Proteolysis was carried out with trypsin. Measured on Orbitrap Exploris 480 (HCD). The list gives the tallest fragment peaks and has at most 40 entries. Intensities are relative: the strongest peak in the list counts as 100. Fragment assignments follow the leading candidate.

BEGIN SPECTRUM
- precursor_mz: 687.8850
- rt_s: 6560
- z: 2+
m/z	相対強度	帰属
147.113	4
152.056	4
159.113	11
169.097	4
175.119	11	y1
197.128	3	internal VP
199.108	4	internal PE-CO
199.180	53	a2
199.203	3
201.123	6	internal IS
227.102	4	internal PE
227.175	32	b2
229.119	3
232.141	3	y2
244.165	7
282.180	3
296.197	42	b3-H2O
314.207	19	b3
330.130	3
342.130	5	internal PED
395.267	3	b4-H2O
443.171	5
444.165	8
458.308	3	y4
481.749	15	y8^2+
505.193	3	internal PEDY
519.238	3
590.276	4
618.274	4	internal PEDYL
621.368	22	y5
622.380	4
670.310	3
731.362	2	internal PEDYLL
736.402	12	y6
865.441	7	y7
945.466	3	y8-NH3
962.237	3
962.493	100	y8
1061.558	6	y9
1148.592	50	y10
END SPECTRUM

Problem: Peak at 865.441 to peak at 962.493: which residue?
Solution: The gap equals 97.052 and corresponds to proline (P), which has a residue mass of 97.053.

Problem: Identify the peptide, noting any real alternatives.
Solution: LISVPEDYLLGR (confident, 99%)

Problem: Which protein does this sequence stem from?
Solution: DNA-directed RNA polymerase subunit beta (rpoB, Q1LI20), residues 288 to 299.